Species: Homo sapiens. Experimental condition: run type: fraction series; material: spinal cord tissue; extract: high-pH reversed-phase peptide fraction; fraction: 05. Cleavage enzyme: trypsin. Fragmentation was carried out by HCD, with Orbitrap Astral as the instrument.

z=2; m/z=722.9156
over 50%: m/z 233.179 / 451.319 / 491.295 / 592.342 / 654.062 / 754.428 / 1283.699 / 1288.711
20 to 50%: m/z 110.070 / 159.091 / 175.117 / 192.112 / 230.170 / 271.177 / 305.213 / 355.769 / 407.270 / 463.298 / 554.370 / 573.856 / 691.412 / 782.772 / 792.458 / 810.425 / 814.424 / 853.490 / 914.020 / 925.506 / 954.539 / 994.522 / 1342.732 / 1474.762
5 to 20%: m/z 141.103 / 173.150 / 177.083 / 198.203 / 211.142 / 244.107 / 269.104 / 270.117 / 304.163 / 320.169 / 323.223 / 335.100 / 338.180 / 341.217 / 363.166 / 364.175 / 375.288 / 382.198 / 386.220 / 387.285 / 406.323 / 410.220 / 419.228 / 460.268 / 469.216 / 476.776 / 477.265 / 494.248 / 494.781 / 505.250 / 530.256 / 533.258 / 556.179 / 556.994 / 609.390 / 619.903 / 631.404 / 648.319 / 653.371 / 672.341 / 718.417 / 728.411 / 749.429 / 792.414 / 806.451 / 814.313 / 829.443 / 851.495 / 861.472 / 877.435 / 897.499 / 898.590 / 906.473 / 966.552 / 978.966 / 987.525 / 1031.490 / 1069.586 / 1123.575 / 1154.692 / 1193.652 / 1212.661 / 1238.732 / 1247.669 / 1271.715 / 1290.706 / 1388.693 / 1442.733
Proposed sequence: (+304.21)-WTVTSDK(+304.21), confident, 98%
Mods: a TMTpro tag on the N-terminus and a TMTpro tag on K7 | Formula: C53[13C]14H107N11[15N]4O19 | Calculated monoisotopic mass: 1443.8219 Da | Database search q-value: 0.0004 | Protein: Complex I intermediate-associated protein 30, mitochondrial (NDUFAF1, Q9Y375) | Location: 136-142 | Species: Homo sapiens | Measured neutral mass: 1443.817 Da | Order not fixed by the main ion series: S5-D6
Ions assigned:
- 491.295: b1
- 451.319: y1
- 754.428: y4
- 592.342: b2
- 305.213: whole tag
- 853.490: y5
- 463.298: a1
- 954.539: y6
- 792.458: b4
- 691.412: b3
- 159.091: immonium W
- 994.522: b6
- 653.371: y3
- 861.472: b5-H2O